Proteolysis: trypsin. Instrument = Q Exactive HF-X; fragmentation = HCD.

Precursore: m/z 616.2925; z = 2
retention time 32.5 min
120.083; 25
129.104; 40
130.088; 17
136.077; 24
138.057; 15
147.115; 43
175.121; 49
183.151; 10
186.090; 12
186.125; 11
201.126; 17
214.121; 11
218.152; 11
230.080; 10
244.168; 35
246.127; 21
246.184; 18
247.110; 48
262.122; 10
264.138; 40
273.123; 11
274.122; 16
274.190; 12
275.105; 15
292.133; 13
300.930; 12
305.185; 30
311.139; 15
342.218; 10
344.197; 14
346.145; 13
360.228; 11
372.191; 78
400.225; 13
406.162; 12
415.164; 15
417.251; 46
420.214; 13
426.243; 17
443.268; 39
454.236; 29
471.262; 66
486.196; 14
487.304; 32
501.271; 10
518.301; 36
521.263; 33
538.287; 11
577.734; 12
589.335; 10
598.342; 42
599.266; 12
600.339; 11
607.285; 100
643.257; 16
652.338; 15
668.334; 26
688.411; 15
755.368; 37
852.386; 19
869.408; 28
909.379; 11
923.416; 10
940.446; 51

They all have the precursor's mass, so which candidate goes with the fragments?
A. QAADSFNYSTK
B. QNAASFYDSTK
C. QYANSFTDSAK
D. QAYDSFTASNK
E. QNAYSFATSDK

Answer: C (QYANSFTDSAK). b and y ions with a match: 1 for A, 1 for B, 10 for C, 2 for D and 4 for E.

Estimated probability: 99%
Assigned peaks: imm. F (120.08), y1-18 (129.10), y1-17 (130.09), imm. Y (136.08), y1 (147.12), y2-17 (201.13), y2 (218.15), a2 (264.14), int ANS (273.12), b2-18 (274.12), b2-17 (275.11), b2 (292.13), y3 (305.19), b3-17 (346.15), y4 (420.21), y5 (521.26), precursor-18(2+) (607.29), y6 (668.33), y7 (755.37), y8-17 (852.39), y8 (869.41), b8-18 (909.38), y9-17 (923.42), y9 (940.45)